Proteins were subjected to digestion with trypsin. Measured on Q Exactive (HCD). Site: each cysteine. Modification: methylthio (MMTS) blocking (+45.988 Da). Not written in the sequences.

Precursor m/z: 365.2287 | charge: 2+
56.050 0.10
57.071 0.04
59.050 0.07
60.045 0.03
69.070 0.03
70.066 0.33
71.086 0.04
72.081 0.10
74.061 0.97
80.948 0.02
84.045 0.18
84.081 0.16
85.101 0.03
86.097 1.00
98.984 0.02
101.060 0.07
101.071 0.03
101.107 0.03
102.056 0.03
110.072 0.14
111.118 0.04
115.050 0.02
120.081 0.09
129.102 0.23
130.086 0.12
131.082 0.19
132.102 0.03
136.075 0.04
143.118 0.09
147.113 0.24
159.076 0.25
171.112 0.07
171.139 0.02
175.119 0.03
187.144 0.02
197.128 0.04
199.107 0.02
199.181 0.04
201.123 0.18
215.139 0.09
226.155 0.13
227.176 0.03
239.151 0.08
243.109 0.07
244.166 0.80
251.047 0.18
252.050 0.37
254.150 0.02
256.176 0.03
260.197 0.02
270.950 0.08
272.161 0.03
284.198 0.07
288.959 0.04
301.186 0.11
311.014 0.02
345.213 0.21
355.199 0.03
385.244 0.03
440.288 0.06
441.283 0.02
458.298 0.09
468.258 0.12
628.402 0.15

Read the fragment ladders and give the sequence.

A neutral mass of 728.443 Da follows from the precursor at m/z 365.2287 with charge 2+.

The y ladder begins at 19.018 (water plus a proton) and is read from the C-terminus:
y1 147.113: +128.095 = K
y2 244.166: +97.053 = P
y3 345.213: +101.047 = T
y4 458.298: +113.085 = L/I
y6 628.402: +170.104 = a gap that fits A + V, or G + L/I (order open)
Subtracting the last y ion from MH+: 101.05 = T

The b series is read from the N-terminus and starts from a proton (1.007):
b2 159.076: +158.069 = a gap that fits A + S, or G + T (order open)
b3 272.161: +113.085 = L/I
b4 385.244: +113.083 = L/I
Spacing between the final b ion and MH+ minus water: 326.20 = unidentified residues

Across the two ladders, b 159.076 to the complement of y 628.402: 57.02 = G

The sequence assigned to this spectrum is TGLITPK, and its computed mass is 728.443 Da. The masses do not tell L from I, so that choice is not read from the ladders.

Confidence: high
Identified fragments:
86.10	immonium L/I
74.06	a1
244.17	y2
70.07	immonium P
159.08	b2
147.11	y1
129.10	y1-H2O
345.21	y3
131.08	a2
84.08	immonium K-NH3
628.40	y6
226.16	y2-H2O
130.09	y1-NH3
143.12	internal GL-CO
458.30	y4
215.14	internal IT
171.11	internal GL
284.20	internal GLI
440.29	y4-H2O
199.18	internal LI-CO
197.13	internal IT-H2O
272.16	b3
385.24	b4
227.18	internal LI
101.11	immonium K
254.15	b3-H2O
199.11	internal TP
187.14	internal IT-CO